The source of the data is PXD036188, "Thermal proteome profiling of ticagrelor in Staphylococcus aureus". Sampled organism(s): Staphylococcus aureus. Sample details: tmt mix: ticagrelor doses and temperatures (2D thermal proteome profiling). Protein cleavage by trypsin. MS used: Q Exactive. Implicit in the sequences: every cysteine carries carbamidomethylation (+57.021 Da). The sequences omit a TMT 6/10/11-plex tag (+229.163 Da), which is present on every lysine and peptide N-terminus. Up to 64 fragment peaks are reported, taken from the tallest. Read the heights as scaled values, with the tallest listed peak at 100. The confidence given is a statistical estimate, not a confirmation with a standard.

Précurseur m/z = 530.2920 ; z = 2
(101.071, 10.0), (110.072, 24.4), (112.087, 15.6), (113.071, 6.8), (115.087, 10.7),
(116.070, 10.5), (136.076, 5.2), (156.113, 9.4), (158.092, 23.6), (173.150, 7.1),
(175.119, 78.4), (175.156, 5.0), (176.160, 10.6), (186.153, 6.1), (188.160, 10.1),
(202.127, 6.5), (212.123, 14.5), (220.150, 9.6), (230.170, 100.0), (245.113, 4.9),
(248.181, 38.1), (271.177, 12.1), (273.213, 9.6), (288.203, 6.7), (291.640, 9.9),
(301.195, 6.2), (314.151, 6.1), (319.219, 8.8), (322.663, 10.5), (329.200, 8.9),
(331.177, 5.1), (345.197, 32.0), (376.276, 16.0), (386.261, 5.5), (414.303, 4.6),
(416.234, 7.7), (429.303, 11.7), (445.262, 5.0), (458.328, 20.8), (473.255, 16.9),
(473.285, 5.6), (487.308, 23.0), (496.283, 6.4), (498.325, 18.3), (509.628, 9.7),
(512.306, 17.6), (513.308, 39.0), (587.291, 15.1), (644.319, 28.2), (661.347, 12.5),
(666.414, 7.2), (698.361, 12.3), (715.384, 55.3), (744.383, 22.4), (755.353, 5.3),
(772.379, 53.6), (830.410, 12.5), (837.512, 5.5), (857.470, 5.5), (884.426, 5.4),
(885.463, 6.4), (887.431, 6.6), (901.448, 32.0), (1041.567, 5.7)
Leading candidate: DQNGQLR - 0.99
Mods: only the fixed ones
Formula: C40[13C]4H75N14[15N]O15
Calculated monoisotopic mass: 1058.5672 Da
Error: +2.2 ppm
Matched intensity: 48%
Backbone bonds with an ion: 6 of 6
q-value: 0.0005
Observed mass: 1058.569 Da
Stretches of unproven order: none
Explained peaks: 175.119 y1, 288.203 y2, 473.285 y4, 715.384 y6, 345.197 b1, 473.255 b2, 644.319 b4, 772.379 b5, 885.463 b6, 158.092 y1-NH3, 271.177 y2-NH3, 698.361 y6-NH3, 755.353 b5-NH3, 445.262 a2, 744.383 a5, 857.470 a6, 101.071 immonium Q, 112.087 immonium R-NH3, 230.170 tag ion